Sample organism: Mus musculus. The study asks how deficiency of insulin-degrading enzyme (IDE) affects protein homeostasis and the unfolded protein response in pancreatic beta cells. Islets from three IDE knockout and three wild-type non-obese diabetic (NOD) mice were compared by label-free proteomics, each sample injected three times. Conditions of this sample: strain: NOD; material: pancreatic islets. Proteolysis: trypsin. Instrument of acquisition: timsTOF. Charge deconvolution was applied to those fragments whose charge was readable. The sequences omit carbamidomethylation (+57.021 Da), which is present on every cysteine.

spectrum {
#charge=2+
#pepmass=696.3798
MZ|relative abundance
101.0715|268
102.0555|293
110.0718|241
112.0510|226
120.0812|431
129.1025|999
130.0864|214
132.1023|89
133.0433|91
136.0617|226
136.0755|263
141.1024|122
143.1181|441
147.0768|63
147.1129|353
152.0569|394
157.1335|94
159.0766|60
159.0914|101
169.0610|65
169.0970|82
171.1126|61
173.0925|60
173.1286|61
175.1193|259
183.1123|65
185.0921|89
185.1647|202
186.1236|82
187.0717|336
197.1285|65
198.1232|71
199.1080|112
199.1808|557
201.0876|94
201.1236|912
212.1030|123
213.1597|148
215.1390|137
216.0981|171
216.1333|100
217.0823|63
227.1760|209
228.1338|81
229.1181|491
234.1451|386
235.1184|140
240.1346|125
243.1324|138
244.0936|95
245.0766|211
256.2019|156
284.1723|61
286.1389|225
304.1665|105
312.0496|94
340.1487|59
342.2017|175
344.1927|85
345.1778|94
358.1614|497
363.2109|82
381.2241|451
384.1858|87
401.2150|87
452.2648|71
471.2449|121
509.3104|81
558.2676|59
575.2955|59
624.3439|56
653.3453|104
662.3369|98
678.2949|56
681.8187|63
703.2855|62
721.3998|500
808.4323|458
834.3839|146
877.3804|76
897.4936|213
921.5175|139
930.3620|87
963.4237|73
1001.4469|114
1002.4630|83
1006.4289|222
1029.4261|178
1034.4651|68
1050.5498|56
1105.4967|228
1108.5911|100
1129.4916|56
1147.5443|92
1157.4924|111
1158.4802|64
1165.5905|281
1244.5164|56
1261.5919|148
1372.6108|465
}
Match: LLDELSPATAPHK, very high, 99%
Formula: C62H102N16O20
Calculated mass: 1390.7456 Da
Error: -0.4 ppm
Bonds covered: 10 of 12
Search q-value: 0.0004
Organism: Mus musculus
Measured neutral mass: 1390.745 Da
Stretches of unproven order: A8-T9
Matched peaks: y(1) +K (147.1129) | y(2) +H (284.1723) | y(3) +P (381.2241) | y(4) +A (452.2648) | y(6) +AT (624.3439) | y(7) +P (721.3998) | y(8) +S (808.4323) | y(9) +L (921.5175) | y(10) +E (1050.5498) | y(11) +D (1165.5905) | b(2) +LL (227.1760) | b(3) +D (342.2017) | b(4) +E (471.2449) | b(11) (1108.5911) | y(1)-H2O (129.1025) | y(1)-NH3 (130.0864) | y(6)-NH3++ (304.1665) | b(6)-H2O (653.3453) | a(2) (199.1808) | internal LDE-H2O (340.1487) | internal LDE (358.1614) | internal PATAPH (575.2955) | immonium E (102.0555) | immonium H (110.0718)